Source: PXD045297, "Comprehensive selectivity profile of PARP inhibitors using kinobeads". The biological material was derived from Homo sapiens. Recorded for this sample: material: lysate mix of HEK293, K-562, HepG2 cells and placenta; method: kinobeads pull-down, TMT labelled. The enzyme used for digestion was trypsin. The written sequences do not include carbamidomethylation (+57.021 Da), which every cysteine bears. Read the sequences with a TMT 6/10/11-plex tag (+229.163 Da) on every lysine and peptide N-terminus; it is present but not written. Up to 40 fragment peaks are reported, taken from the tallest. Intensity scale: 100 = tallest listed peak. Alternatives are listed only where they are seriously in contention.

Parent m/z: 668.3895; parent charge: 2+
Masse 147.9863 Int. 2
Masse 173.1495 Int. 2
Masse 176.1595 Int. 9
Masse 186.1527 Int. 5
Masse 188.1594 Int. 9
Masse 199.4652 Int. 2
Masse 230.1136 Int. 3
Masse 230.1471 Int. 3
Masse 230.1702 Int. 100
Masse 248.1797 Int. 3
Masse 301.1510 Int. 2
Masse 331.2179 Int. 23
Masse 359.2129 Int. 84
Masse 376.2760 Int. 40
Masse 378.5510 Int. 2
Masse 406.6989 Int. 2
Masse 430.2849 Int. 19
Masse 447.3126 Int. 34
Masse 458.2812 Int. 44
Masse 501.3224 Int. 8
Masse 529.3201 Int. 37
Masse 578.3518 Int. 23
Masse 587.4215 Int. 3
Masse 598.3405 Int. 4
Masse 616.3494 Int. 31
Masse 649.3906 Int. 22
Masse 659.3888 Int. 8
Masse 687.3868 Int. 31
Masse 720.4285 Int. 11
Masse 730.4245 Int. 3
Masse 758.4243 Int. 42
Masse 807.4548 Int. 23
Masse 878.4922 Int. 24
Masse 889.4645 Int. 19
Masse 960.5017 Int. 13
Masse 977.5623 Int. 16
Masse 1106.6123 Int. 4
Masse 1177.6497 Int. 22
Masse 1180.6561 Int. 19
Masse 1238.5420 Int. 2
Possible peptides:
1) EVASAAMAK (0.99)
Modified residues: only the fixed ones | Calculated monoisotopic mass: 1334.7634 Da | Error: +0.8 ppm | Matched intensity: 88% | Backbone bonds with an ion: 8 of 8 | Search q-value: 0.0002 | Protein match: Serine/threonine-protein kinase ULK3 (ULK3, Q6PHR2) | Organism: Homo sapiens | Order not fixed by the main ion series: none
Peaks accounted for: [(376.2760, "y1"), (447.3126, "y2"), (578.3518, "y3"), (649.3906, "y4"), (720.4285, "y5"), (807.4548, "y6"), (878.4922, "y7"), (977.5623, "y8"), (359.2129, "b1"), (458.2812, "b2"), (529.3201, "b3"), (616.3494, "b4"), (687.3868, "b5"), (758.4243, "b6"), (889.4645, "b7"), (960.5017, "b8"), (598.3405, "b4-H2O"), (331.2179, "a1"), (430.2849, "a2"), (501.3224, "a3"), (730.4245, "a6"), (659.3888, "precursor-H2O++"), (230.1136, "internal ASA"), (301.1510, "internal ASAA"), (230.1702, "tag ion")]